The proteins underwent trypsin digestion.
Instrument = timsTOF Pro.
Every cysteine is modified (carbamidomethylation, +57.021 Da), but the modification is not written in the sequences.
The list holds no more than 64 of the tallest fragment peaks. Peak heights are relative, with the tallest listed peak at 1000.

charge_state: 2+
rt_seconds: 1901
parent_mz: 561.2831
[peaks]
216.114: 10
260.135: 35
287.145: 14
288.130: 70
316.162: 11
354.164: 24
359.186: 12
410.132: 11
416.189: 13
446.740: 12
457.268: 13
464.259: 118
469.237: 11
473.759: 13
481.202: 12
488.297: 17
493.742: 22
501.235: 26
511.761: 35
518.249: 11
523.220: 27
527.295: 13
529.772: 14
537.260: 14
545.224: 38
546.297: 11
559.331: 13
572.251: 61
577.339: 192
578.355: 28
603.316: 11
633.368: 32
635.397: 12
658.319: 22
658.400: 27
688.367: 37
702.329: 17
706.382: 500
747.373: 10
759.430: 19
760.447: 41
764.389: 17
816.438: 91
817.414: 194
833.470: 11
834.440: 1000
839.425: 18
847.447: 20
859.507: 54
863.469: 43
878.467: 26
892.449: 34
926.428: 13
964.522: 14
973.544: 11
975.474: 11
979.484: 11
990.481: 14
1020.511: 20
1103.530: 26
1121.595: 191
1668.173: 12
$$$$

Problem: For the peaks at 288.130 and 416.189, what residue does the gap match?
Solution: The step is 128.059; glutamine (Q) has residue mass 128.059 and matches it.

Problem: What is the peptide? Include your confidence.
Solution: TWQELFAAR
Probability correct: 99%

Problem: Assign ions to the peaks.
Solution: {"260.135": "a2", "288.130": "b2", "416.189": "b3", "464.259": "y4", "545.224": "b4", "577.339": "y5", "658.319": "b5", "688.367": "y6-H2O", "706.382": "y6", "816.438": "y7-H2O", "817.414": "y7-NH3", "834.440": "y7", "1020.511": "y8"}